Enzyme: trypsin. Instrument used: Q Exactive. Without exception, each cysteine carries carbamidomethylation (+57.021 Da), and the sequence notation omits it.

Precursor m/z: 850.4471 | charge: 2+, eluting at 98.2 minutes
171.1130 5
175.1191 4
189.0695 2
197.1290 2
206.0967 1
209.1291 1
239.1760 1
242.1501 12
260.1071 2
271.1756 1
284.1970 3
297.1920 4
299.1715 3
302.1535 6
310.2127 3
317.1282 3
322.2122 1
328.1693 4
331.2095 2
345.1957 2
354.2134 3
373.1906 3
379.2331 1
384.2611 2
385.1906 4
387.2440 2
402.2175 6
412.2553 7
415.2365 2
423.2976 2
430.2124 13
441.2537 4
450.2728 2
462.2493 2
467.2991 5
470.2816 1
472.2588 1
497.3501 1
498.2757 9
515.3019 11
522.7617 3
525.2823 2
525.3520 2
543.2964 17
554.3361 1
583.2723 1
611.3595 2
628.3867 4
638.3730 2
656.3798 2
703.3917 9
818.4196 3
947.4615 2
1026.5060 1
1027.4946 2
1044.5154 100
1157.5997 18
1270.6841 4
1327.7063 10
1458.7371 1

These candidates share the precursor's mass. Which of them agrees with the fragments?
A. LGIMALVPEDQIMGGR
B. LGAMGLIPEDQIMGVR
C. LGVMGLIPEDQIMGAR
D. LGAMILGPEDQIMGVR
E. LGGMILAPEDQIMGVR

Select B (LGAMGLIPEDQIMGVR). Matched ions (b and y): 4 for A, 18 for B, 2 for C, 14 for D and 11 for E.

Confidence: 0.99
Fragment assignments: 175.1191 is y1, 331.2095 is y3, 462.2493 is y4, 703.3917 is y6, 818.4196 is y7, 947.4615 is y8, 1044.5154 is y9, 522.7617 is y9(2+), 1157.5997 is y10, 1270.6841 is y11, 1327.7063 is y12, 1458.7371 is y13, 171.1130 is b2, 242.1501 is b3, 373.1906 is b4, 430.2124 is b5, 543.2964 is b6, 656.3798 is b7, 1026.5060 is y9-H2O, 1027.4946 is y9-NH3, 525.2823 is b6-H2O, 638.3730 is b7-H2O, 345.1957 is a4, 402.2175 is a5, 515.3019 is a6, 628.3867 is a7, 189.0695 is int MG, 260.1071 is int GAM, 284.1970 is int GLI, 302.1535 is int MGL, 317.1282 is int GAMG, 415.2365 is int MGLI, 583.2723 is int PEDQI